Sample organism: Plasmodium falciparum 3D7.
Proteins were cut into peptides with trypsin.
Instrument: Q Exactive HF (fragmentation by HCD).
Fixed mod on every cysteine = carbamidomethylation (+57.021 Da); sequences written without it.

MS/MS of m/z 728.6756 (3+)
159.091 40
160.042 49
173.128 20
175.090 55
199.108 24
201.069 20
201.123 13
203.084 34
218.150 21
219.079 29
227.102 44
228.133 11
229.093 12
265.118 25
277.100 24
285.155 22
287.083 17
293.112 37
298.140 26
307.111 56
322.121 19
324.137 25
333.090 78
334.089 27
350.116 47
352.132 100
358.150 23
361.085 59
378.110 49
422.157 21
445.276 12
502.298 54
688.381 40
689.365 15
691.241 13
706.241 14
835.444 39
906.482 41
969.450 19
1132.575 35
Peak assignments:
218.150: y2 +AK
445.276: y4 +NL
502.298: y5 +G
688.381: y6 +W
835.444: y7 +F
906.482: y8 +A
1132.575: y10 +PE
203.084: b2 +AM
201.123: y2-NH3
175.090: a2
285.155: internal-GNL
298.140: internal-PEA
358.150: internal-WGN
422.157: internal-YEE
159.091: imm. W
Call: AMYEESINNPEAFWGNLAK
Posterior probability: 0.90
Mods: none
Mass error: +2.6 ppm
Intensity explained: 36%
Backbone bonds with an ion: 8 of 18
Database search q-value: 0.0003
From protein: acetate--CoA ligase (PF3D7_0627800, C6KTB4)
Taxon: Plasmodium falciparum
Order not shown by the fragments: A1-M2, Y3-N9, P10-E11, N16-L17, A18-K19